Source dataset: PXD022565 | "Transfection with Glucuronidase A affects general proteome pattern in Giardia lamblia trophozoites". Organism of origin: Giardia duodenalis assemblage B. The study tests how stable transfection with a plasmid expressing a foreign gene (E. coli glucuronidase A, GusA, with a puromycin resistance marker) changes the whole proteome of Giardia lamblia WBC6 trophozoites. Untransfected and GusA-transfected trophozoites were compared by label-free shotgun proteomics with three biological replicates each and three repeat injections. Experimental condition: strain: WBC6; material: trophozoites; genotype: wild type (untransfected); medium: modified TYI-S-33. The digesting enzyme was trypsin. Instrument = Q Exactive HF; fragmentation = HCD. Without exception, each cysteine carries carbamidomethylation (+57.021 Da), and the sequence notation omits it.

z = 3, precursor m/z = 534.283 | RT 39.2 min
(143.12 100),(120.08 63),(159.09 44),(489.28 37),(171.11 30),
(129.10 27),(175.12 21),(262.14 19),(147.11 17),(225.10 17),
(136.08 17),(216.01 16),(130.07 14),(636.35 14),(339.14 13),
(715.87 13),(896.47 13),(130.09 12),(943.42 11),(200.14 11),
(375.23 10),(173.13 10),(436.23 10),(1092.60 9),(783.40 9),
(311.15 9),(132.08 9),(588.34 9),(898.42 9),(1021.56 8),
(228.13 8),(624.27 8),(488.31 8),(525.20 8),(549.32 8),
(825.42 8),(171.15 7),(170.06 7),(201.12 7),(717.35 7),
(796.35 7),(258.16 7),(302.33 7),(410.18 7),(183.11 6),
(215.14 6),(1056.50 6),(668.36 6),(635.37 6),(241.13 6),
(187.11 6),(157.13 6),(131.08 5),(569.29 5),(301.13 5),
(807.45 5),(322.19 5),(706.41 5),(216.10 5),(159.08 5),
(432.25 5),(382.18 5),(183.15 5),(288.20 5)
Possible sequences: {"AVSGGHADVTAFLLDK": "99%"}
PTMs: none; Theoretical neutral mass: 1599.8257 Da; Bond coverage: 10 of 15; Order not fixed by the main ion series: A1-V2, S3-H6, D8-V9
What each peak is: y1 = 147.11 | y2 = 262.14 | y3 = 375.23 | y4 = 488.31 | y5 = 635.37 | y6 = 706.41 | y7 = 807.45 | y9 = 1021.56 | y10 = 1092.60 | y14^2 = 715.87 | b2 = 171.11 | y1-18 = 129.10 | y1-17 = 130.09 | a2 = 143.12 | SGGH internal = 339.14 | imm. F = 120.08